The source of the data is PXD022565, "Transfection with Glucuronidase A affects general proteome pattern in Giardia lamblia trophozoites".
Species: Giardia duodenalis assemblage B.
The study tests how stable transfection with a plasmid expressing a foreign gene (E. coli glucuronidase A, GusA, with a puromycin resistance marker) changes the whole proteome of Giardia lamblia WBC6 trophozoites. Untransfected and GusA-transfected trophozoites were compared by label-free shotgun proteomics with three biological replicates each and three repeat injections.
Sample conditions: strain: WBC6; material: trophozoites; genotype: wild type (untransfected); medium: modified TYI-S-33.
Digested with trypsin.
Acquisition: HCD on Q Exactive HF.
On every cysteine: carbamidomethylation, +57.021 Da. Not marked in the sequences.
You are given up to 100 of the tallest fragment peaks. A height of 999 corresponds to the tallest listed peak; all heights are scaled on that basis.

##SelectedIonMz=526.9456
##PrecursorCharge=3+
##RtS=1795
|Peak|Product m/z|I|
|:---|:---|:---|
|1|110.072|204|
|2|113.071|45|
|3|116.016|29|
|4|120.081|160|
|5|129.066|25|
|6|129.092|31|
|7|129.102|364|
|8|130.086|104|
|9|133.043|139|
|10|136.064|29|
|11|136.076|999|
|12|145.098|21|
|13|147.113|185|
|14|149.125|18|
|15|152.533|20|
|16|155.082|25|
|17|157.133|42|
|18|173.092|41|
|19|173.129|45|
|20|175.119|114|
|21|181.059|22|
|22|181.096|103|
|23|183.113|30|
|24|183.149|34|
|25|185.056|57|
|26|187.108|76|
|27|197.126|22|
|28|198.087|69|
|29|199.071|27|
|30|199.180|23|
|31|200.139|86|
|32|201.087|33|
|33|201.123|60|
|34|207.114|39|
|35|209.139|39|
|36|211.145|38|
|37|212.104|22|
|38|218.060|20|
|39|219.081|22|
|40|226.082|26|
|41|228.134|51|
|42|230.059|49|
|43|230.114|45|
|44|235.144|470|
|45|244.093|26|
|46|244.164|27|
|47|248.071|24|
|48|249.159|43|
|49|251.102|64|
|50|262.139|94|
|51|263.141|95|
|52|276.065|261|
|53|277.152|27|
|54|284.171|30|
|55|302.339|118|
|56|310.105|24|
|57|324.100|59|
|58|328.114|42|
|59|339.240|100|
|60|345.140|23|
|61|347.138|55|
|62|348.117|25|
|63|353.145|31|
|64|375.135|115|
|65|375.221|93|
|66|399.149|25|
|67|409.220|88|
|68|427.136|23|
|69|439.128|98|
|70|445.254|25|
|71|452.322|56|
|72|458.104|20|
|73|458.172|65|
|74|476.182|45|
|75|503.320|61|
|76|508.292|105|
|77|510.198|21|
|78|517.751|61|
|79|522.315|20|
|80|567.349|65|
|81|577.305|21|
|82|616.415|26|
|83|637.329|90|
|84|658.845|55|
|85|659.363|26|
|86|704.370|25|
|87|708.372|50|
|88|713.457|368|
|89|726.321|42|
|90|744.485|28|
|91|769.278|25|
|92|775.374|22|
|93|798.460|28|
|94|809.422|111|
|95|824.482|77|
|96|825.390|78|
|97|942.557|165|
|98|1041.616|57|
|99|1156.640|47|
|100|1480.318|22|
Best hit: VYCDVTQPLKIDK (prob. 99%)
Molecular formula: C70H115N17O22S
Matched intensity: 51%
Bond coverage: 10 of 12
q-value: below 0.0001
Protein match: Phosphatidylinositol transfer protein alpha isoform/ lipid-binding srpbcc domain protein (QR46_0768, A0A132NYS2)
Location: 190-202
Observed mass: 1577.815 Da
Stretches of unproven order: V1-Y2, T6-Q7
Assignments: Y immonium (136.08); a2 (235.14); y6 (713.46); y1-H2O (129.10); y1 (147.11); y8 (942.56); C(cam) immonium (133.04); internal CDV (375.14); y1-NH3 (130.09); internal PLK (339.24); internal YCD (439.13); b2 (263.14); y2 (262.14); y3 (375.22); y7-NH3 (824.48); internal PLKID (567.35); y4 (503.32); y9 (1041.62); internal PLKI (452.32); y11++ (658.85); y10 (1156.64); internal CDVT (476.18); y5 (616.42)